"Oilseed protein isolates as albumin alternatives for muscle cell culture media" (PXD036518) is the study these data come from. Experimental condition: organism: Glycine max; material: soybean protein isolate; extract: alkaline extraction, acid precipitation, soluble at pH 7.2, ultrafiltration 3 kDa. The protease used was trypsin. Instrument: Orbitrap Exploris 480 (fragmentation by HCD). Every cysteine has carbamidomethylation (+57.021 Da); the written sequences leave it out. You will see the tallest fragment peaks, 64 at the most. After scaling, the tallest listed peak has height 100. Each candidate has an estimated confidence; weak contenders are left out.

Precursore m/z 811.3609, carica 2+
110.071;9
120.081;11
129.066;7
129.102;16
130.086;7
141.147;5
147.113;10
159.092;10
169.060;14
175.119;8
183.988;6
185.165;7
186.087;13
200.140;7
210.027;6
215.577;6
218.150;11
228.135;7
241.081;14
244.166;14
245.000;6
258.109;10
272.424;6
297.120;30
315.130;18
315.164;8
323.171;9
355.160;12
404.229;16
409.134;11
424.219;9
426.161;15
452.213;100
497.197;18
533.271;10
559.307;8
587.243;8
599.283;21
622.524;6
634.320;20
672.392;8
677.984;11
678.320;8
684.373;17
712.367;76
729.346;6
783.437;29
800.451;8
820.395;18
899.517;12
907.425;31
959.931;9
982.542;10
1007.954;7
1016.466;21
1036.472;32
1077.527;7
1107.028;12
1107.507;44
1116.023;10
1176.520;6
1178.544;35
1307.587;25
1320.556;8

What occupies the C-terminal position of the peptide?
Lysine, K.

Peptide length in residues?
Residues: 14.

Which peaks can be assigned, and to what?
  147.11 y1 +K
  218.15 y2 +A
  404.23 y3 +W
  533.27 y4 +E
  634.32 y5 +T
  820.40 y6 +W
  907.43 y7 +S
  1036.47 y8 +E
  1107.51 y9 +A
  1178.54 y10 +A
  1307.59 y11 +E
  315.13 b3 +EGQ
  129.10 y1-H2O
  130.09 y1-NH3
  200.14 y2-H2O
  169.06 b2-H2O
  297.12 b3-H2O
  426.16 b4-H2O
  497.20 b5-H2O
  159.09 imm(W)

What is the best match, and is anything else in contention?
EGQEAAESWTEWAK (confidence 0.99)

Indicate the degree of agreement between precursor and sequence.
Theory gives m/z 811.3601; the error is then +1.0 ppm.

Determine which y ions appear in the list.
y1, y2, y3, y4, y5, y6, y7, y8, y9, y10 and y11.

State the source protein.
51 kDa seed maturation protein (PGMPM10, Q39801, Glycine max), residues 58 to 71.

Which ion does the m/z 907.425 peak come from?
That peak, m/z 907.425, is y7: the last 7 residues (SWTEWAK), charge 1+.